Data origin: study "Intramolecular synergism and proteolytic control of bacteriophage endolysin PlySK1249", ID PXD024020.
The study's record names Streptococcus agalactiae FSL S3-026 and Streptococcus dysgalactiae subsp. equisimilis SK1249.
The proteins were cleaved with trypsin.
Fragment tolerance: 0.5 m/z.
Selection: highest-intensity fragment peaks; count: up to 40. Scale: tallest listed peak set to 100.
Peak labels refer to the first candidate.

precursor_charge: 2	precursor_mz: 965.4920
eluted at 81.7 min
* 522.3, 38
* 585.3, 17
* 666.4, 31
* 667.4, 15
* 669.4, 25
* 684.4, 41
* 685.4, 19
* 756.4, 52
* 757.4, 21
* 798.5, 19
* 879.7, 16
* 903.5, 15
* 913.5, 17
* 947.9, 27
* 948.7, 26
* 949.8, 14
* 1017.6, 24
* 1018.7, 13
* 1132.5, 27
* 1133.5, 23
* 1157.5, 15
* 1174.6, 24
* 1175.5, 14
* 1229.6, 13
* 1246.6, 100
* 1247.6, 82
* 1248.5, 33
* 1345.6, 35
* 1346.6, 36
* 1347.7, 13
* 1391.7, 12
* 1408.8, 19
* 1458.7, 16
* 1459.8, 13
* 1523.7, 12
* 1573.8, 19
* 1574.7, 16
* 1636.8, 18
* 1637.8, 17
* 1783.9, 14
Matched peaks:
522.3 y4
669.4 y5 +F
756.4 y6 +S
903.5 y7 +F
1017.6 y8 +N
1132.5 y9 +D
1246.6 y10 +N
1345.6 y11 +V
1458.7 y12 +L
1573.8 y13 +D
879.7 y15++ +AI
585.3 b6
684.4 b7 +V
798.5 b8 +N
913.5 b9 +D
1174.6 b11 +NF
1408.8 b13 +SF
1523.7 b14 +D
1636.8 b15 +I
1783.9 b16 +F
1229.6 y10-NH3
666.4 b7-H2O
1157.5 b11-NH3
1391.7 b13-NH3
667.4 b7-H2O isotope
685.4 b7 isotope
757.4 y6 isotope
1018.7 y8 isotope
1133.5 y9 isotope
1175.5 b11 isotope
1247.6 y10 isotope
1346.6 y11 isotope
1459.8 y12 isotope
1574.7 y13 isotope
1637.8 b15 isotope
Possible sequences: {"ATAIDLVNDNFSFDIFK": "highly likely, 90%"}
Modifications: none
Theoretical neutral mass: 1928.9520 Da
Precursor mass error: +9.0 ppm
Bond coverage: 14 of 16
Observed mass: 1928.969 Da
Residues whose order the peaks leave open: A1-T2, A3-I4